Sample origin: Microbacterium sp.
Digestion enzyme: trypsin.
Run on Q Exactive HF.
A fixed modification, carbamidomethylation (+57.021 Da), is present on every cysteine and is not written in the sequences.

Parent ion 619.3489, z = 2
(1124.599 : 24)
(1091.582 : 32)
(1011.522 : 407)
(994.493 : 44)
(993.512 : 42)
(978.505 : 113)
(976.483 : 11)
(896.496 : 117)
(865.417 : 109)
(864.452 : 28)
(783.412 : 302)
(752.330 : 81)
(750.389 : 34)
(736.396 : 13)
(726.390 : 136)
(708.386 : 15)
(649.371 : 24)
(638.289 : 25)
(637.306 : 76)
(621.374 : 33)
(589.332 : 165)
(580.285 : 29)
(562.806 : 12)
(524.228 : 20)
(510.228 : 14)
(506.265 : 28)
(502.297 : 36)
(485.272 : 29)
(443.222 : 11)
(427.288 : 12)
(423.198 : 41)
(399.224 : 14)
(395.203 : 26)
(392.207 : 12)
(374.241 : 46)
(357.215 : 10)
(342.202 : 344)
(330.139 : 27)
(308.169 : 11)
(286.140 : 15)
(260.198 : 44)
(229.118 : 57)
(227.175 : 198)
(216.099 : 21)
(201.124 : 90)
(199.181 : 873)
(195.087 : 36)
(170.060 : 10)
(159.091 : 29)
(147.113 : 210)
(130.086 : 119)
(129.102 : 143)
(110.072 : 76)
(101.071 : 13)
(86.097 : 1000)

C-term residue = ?
Lysine, symbol K.

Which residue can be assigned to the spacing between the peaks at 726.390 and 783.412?
That is a gap of 57.022, so it matches glycine (G) (residue mass 57.021).

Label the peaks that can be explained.
y1 +K	147.113
y2 +I	260.198
y3 +N	374.241
y4 +Q	502.297
y5 +S	589.332
y6 +H	726.390
y7 +G	783.412
y7++	392.207
y8 +L	896.496
y9 +D	1011.522
y9++	506.265
y10 +I	1124.599
y10++	562.806
b2 +LI	227.175
b3 +D	342.202
b6 +LGH	649.371
b7 +S	736.396
b8 +Q	864.452
b9 +N	978.505
b10 +I	1091.582
y1-H2O	129.102
y1-NH3	130.086
y3-NH3	357.215
y4-NH3	485.272
y6-H2O	708.386
y9-H2O	993.512
y9-NH3	994.493
a2	199.181
a6	621.374
internal GH	195.087
internal ID-CO	201.124
internal SQ	216.099
internal ID	229.118
internal DLG	286.140
internal SQN	330.139
internal LGHS	395.203
internal IDLG	399.224
internal DLGH	423.198
internal SQNI	443.222
L/I immonium	86.097
Q immonium	101.071
H immonium	110.072

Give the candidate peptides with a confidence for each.
LIDLGHSQNIK
Conf.: firm, 99%
Lower-ranked matches: nothing close

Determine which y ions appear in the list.
y1, y2, y3, y4, y5, y6, y7, y8, y9 and y10.